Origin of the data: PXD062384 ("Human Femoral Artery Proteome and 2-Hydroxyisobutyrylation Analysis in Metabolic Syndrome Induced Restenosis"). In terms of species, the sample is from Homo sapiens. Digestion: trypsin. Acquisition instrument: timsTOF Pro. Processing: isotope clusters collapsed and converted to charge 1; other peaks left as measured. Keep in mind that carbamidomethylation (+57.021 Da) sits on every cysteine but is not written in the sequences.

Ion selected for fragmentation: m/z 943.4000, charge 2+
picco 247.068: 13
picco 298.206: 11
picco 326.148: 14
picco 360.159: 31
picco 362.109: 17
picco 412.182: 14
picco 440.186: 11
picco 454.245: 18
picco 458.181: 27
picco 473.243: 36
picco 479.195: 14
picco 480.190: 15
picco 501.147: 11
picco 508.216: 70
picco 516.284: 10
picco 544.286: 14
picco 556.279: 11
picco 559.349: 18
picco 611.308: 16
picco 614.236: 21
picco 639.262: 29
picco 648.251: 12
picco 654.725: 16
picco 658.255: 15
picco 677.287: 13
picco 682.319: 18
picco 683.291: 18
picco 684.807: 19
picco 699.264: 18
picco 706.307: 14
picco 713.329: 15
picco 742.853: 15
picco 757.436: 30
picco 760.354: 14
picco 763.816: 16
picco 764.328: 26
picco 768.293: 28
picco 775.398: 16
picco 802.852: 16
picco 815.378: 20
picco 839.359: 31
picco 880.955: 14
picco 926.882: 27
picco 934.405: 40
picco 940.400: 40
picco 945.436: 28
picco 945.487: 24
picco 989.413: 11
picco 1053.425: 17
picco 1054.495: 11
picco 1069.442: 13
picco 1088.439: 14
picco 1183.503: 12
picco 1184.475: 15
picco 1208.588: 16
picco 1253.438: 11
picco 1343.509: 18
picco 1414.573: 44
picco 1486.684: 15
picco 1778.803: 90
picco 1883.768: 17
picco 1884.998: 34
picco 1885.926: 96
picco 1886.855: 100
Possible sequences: {"DMLIACNQTAEMSCNK": 0.90}
PTMs: only the fixed ones
Elemental formula: C73H124N22O28S4
Theoretical neutral mass: 1884.7838 Da
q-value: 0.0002
From protein: Microtubule-actin cross-linking factor 1, isoforms 1/2/3/4/5 (MACF1, Q9UPN3)
Species: Homo sapiens
Matched peaks: b3 360.16; b4 473.24; y4 508.22; a5 516.28; b5 544.29; y5 639.26; y13²⁺ 763.82; y6 768.29; precursor-H2O²⁺ 934.41; y8 940.40